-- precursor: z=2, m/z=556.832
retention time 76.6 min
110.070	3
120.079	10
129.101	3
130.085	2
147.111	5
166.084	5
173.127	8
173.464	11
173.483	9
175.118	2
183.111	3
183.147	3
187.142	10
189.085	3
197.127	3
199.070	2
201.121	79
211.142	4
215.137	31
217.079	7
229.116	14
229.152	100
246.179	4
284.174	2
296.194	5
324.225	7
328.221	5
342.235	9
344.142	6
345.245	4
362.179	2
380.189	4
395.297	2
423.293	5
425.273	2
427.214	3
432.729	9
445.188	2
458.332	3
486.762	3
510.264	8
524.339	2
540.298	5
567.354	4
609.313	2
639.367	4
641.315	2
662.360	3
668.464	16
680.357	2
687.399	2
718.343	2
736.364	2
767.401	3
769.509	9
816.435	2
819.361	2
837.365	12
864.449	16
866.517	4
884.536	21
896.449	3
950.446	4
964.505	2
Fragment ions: 129.101 y1-H2O+, 130.085 y1-NH3+, 147.111 y1+, 183.147 internal PI-CO, 189.085 internal DT-CO, 199.070 internal DT-H2O, 201.121 a2+, 211.142 internal PI, 217.079 internal DT, 229.116 b2+, 229.152 y2-NH3+, 246.179 y2+, 324.225 internal PIL, 328.221 y3-NH3+, 344.142 b3+, 345.245 y3+, 423.293 internal PILV, 425.273 internal TPIL, 427.214 internal LDTP, 445.188 b4+, 458.332 y4+, 668.464 y6+, 769.509 y7+, 884.536 y8+
Rank 1: DLDTPILVVK - confident
Matched intensity: 59% | Backbone bonds with an ion: 7 of 9 | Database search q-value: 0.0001 | Precursor neutral mass: 1111.649 Da | Order not shown by the fragments: D1-L2, P5-I6

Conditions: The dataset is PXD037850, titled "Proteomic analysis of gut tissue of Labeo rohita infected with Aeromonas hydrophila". Sample origin: Labeo rohita. Recorded for this sample: material: intestine tissue; treatment: vehicle (PBS injection); time: 48 hours post infection. Cleaved with trypsin. Spectra from Orbitrap Fusion, fragmentation method HCD.